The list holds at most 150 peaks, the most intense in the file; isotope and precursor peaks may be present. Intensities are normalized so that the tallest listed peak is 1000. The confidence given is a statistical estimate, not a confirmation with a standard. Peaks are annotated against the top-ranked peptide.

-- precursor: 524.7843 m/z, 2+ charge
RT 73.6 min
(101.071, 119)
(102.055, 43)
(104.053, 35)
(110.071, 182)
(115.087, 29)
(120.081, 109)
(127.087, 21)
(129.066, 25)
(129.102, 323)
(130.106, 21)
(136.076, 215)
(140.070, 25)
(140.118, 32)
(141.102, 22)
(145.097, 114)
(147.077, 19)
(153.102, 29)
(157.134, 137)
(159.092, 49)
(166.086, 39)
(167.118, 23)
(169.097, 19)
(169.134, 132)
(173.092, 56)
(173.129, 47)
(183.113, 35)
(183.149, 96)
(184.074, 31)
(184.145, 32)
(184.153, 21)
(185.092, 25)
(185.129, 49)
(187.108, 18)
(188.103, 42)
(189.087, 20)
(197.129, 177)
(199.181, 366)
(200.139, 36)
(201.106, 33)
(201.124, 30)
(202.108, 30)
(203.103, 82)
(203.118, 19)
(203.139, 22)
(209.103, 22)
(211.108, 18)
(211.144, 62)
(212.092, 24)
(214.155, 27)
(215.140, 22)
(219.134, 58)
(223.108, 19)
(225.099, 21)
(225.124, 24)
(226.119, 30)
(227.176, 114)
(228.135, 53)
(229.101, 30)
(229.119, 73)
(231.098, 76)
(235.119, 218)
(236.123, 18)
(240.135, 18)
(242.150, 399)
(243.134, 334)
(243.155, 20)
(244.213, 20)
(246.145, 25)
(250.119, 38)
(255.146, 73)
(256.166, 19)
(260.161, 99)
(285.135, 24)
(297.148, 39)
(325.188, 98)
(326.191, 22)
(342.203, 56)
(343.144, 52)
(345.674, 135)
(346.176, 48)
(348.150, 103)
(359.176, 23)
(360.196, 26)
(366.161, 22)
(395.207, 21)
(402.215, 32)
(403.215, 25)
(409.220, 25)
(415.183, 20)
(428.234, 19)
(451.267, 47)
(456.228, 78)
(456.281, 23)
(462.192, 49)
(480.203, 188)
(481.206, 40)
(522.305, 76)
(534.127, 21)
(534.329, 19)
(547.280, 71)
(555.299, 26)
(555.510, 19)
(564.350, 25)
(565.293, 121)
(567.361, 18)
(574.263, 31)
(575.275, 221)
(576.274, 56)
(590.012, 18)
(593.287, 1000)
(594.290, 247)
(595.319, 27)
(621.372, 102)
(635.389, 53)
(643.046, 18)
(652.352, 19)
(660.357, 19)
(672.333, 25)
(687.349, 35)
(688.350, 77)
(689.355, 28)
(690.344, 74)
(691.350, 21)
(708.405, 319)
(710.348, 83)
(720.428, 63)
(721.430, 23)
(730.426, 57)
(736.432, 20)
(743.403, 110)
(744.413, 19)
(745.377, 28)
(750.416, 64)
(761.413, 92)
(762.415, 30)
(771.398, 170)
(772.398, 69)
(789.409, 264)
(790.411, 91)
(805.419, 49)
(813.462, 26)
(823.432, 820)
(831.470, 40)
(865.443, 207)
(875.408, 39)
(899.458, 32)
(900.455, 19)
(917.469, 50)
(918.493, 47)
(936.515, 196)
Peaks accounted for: 260.161 is y2 +QL; 456.281 is y4 +PV; 235.119 is b2 +HP; 366.161 is b3 +M; 480.203 is b4 +N; 593.287 is b5 +L; 297.148 is b5(2+); 690.344 is b6 +P; 345.674 is b6(2+); 789.409 is b7 +V; 395.207 is b7(2+); 917.469 is b8 +Q; 242.150 is y2-H2O; 243.134 is y2-NH3; 342.203 is y3-NH3; 348.150 is b3-H2O; 462.192 is b4-H2O; 575.275 is b5-H2O; 672.333 is b6-H2O; 771.398 is b7-H2O; 899.458 is b8-H2O; 565.293 is a5; 761.413 is a7; 325.188 is internal NLP; 343.144 is internal PMN; 359.176 is internal MNL; 456.228 is internal PMNL; 652.352 is internal PMNLPV; 101.071 is Imm-Q; 104.053 is Imm-M; 110.071 is Imm-H; 236.123 is b2 M+1; 243.155 is y2-H2O M+1; 326.191 is internal NLP M+1; 346.176 is b6(2+) M+1; 481.206 is b4 M+1; 576.274 is b5-H2O M+1; 594.290 is b5 M+1; 691.350 is b6 M+1; 762.415 is a7 M+1; 772.398 is b7-H2O M+1; 790.411 is b7 M+1; 900.455 is b8-H2O M+1
Match: HPMNLPVQL
Probability: 99%
Calculated mass: 1047.5535 Da; Precursor mass error: +0.5 ppm; Bonds covered: 7 of 8; Source protein: Protein zyg-11 homolog B (ZYG11B, Q9C0D3); Location: 373-381; Neutral mass: 1047.554 Da; Order not fixed by the main ion series: H1-P2

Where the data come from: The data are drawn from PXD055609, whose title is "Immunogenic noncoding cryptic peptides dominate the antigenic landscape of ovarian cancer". Sample species: Homo sapiens. The sample: clinical group: metastatic ovarian cancer; extract: HLA class I immunopeptidome. No enzymatic digestion preceded the measurement of these peptides. Data were collected with HCD fragmentation on Orbitrap Eclipse.